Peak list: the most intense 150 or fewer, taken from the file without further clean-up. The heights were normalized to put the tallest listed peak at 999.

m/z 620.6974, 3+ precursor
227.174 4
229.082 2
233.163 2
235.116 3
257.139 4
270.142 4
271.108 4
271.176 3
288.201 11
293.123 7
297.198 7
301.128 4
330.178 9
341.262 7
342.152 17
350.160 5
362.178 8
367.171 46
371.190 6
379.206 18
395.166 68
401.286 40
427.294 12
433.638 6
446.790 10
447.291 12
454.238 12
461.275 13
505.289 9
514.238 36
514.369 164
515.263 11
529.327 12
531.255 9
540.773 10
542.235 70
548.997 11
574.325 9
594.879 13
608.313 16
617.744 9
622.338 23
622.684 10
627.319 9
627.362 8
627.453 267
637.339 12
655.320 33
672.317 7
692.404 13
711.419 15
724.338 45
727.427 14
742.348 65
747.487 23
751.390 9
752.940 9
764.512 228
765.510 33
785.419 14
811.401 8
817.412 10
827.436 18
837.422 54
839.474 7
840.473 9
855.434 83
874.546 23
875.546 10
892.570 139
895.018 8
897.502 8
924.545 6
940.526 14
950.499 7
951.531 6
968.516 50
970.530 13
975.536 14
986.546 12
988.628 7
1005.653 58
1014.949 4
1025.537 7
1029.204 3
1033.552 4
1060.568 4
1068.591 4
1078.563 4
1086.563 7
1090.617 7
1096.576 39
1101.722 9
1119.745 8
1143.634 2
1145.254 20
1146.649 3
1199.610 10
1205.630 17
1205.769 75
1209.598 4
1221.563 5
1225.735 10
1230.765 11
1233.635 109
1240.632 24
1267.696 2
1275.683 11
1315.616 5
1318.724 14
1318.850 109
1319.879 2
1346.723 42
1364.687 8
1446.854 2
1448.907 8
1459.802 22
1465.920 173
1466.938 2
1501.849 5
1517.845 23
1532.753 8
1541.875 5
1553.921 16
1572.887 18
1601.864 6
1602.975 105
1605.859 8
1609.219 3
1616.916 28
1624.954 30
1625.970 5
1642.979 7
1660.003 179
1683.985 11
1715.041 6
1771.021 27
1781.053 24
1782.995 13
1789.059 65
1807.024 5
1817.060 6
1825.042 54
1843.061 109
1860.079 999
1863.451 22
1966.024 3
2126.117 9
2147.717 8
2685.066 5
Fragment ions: prec (1860.079), y5 (627.453), y6 (764.512), y14 (1660.003), y12 (1465.920), y4 (514.369), y7 (892.570), b11 (1233.635), y11 (1318.850), y13 (1602.975), b8 (855.434), y10 (1205.769), b5 (542.235), b4 (395.166), b7 (742.348), y8 (1005.653), b8-H2O (837.422), b9 (968.516), a4 (367.171), b7-H2O (724.338), b12 (1346.723), y3 (401.286), b10 (1096.576), a5 (514.238), b6 (655.320), y6 iso1 (765.510), y15-H2O (1771.021), y6-NH3 (747.487), b13 (1459.802), internal-LQH (379.206), a8 (827.436), b14 (1572.887), b11-H2O^2 (608.313), a12 (1318.724), a9 (940.526), y10-NH3^2 (594.879), internal-FLSI (461.275), y2 (288.201), y7^2 (446.790), a6 (627.319), y15^2 (895.018), y12-NH3 (1448.907), y14-NH3 (1642.979), b9-H2O (950.499), y8-NH3 (988.628), b10-H2O (1078.563), internal-IL (227.174), y2-NH3 (271.176)
ID: AEGHFLSILQHLLLIR
Confidence: very strong, 99%
Other contenders: nothing close
Molecular formula: C87H142N24O21
Precursor mass error: -4.2 ppm
Backbone bonds with an ion: 14 of 15
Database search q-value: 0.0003
Organism: Mus musculus
Measured neutral mass: 1859.070 Da
Residues the ladder does not order: I15-R16

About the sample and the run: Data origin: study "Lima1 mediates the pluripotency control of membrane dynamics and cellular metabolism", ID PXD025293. The sample originates from Mus musculus. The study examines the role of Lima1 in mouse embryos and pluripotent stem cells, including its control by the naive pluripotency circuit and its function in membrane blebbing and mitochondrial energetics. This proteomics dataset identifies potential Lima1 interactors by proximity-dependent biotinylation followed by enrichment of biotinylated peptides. Sample conditions: treatment: proximity-dependent biotinylation of Lima1 interactors; extract: anti-biotin antibody enrichment of biotinylated peptides. Proteins were digested with trypsin. What were the spectra measured on? timsTOF Pro. Fragments with a clear isotope pattern were recalculated as singly charged ions.